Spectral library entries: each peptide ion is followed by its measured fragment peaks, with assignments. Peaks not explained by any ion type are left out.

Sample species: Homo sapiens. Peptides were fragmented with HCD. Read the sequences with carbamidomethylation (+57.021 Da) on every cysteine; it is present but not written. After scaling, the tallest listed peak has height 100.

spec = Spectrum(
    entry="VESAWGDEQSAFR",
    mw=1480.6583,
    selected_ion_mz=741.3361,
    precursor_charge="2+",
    peak_mz=[101.071, 102.055, 120.081, 131.081, 141.066, 158.092, 159.077, 159.092, 175.119, 199.071, 201.123, 217.081, 229.118, 298.141, 316.150, 369.176, 480.252, 608.314, 737.352, 852.380, 909.405, 1095.485, 1166.519, 1253.545],
    I=[32, 50, 81, 9, 9, 23, 10, 66, 100, 33, 85, 13, 79, 41, 20, 13, 10, 13, 40, 27, 96, 55, 12, 41],
    ion=["imm. Q", "imm. E", "imm. F", "internal SA-CO", "internal SA-H2O", "y1-NH3", "internal SA", "imm. W", "y1", "internal ES-H2O", "a2", "internal ES", "b2", "b3-H2O", "b3", "y6 2+", "y4", "y5", "y6", "y7", "y8", "y9", "y10", "y11"]
)
Estimated probability: 0.99

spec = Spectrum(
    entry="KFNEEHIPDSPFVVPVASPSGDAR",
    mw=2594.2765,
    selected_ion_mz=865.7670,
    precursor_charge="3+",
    peak_mz=[169.134, 173.056, 175.119, 197.129, 213.087, 217.133, 245.129, 246.156, 258.145, 268.166, 300.120, 344.197, 355.198, 397.172, 478.743, 544.241, 585.264, 590.274, 599.282, 602.290, 638.804, 643.310, 647.807, 689.321, 721.341, 760.360, 770.876, 785.359, 859.427, 870.446, 898.442, 938.465, 956.481, 1055.547, 1197.552, 1639.809],
    I=[12, 4, 6, 8, 3, 4, 6, 22, 4, 5, 8, 4, 3, 3, 10, 5, 3, 5, 6, 14, 4, 4, 11, 13, 14, 21, 8, 8, 8, 7, 31, 4, 100, 12, 6, 4],
    ion=["internal VP-CO", "internal GD", "y1", "internal VP", "internal PD", "internal PF-CO", "internal PF", "y2", "internal VAS", "internal PVA", "internal PDS", "internal PFV", "internal PVAS", "internal PDSP", "y10 2+", "internal PDSPF", "y6-NH3", "b10-H2O 2+", "b10 2+", "y6", "b11-H2O 2+", "internal PDSPFV", "b11 2+", "y7", "b12 2+", "y8", "b13 2+", "b6", "y9", "a7", "b7", "y10-H2O", "y10", "y11", "b10", "b14"]
)
Estimated probability: 0.99

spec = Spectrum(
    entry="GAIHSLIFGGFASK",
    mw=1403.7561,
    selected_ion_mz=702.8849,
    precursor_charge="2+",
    peak_mz=[110.072, 120.081, 129.102, 130.086, 147.113, 201.124, 216.135, 225.098, 234.145, 251.150, 287.171, 305.183, 338.181, 351.214, 379.209, 448.228, 452.252, 466.241, 509.275, 551.331, 561.315, 566.294, 573.308, 579.325, 582.314, 674.402, 692.409, 693.878, 713.361, 826.444, 839.474, 939.528, 953.517, 1026.561, 1100.590, 1163.621],
    I=[100, 35, 22, 9, 22, 6, 9, 17, 38, 10, 8, 23, 9, 26, 34, 7, 8, 25, 10, 7, 19, 24, 31, 20, 54, 7, 17, 17, 41, 31, 7, 28, 15, 67, 9, 19],
    ion=["imm. H", "imm. F", "y1-H2O", "y1-NH3", "y1", "internal SL", "y2-H2O", "internal HS", "y2", "internal IH", "y3-H2O", "y3", "internal IHS", "a4", "b4", "b5-H2O", "y4", "b5", "y5", "a6", "b6-H2O", "y6", "y11-H2O 2+", "b6", "y11 2+", "b7-H2O", "b7", "prec-H2O 2+", "y7", "y8", "b8", "y9", "b10", "y10", "b11", "y11"]
)
Estimated probability: 0.99